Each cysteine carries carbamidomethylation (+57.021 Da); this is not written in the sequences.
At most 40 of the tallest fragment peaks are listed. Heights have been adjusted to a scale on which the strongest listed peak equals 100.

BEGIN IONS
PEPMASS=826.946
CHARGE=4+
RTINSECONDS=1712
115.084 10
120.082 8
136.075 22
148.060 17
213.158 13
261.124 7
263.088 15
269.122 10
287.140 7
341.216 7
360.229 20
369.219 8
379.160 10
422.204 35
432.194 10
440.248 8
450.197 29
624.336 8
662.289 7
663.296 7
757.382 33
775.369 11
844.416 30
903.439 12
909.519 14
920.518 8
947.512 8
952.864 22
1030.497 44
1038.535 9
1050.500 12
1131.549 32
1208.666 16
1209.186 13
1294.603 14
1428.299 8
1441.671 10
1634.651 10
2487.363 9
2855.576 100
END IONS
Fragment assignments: 909.519 = y(16)++, 1208.666 = y(21)++, 2487.363 = y(22)+ +A, 2855.576 = y(26)+, 1428.299 = y(26)++, 287.140 = b(4)+, 450.197 = b(5)+ +Y, 269.122 = b(4)-H2O+, 432.194 = b(5)-H2O+, 422.204 = a(5)+, 379.160 = ASGY internal, 440.248 = PTGIA internal, 136.075 = imm(Y)
Top candidate: AASGYPTGIAGLYQHPNPRPALIALYNHTLK [uncertain]

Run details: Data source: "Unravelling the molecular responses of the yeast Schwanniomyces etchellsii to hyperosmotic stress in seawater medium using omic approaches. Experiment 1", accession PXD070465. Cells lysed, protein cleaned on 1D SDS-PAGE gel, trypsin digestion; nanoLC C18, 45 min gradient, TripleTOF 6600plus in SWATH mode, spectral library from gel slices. Protease: trypsin. The peptides were measured on TripleTOF 6600+.